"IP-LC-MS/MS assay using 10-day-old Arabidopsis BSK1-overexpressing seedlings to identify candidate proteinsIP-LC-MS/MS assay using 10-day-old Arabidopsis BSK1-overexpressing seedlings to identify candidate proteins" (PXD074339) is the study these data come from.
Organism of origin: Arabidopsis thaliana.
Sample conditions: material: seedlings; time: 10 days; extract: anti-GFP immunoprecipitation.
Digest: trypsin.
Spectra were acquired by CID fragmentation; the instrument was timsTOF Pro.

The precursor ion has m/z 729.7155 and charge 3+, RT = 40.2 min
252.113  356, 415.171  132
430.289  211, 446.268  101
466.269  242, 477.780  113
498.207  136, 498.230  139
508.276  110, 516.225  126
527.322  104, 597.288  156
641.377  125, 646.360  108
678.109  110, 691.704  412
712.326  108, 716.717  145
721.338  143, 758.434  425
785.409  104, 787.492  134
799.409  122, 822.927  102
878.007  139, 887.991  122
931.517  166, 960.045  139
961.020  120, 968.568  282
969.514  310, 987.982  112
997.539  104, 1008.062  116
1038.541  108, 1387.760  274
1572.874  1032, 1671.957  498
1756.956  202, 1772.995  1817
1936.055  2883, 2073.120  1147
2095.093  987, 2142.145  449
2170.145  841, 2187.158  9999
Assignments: {"252.113": "b2", "415.171": "b3", "430.289": "y3", "466.269": "y7²⁺", "498.207": "b4-H2O", "516.225": "b4", "527.322": "y4-H2O", "597.288": "b5-H2O", "641.377": "y5-NH3", "758.434": "y12²⁺", "878.007": "y15-H2O²⁺", "931.517": "y7", "1387.760": "y11", "1572.874": "y13", "1671.957": "y14", "1772.995": "y15", "1936.055": "y16", "2073.120": "y17", "2187.158": "precursor"}
Call: (cam)-GHYTVGKEIVDLC(cam)LDRVR (confidence 0.75); alternatively GH(cam)YTVGKEIVDLC(cam)LDRVR (confidence 0.15)
The site of the modification is ambiguous.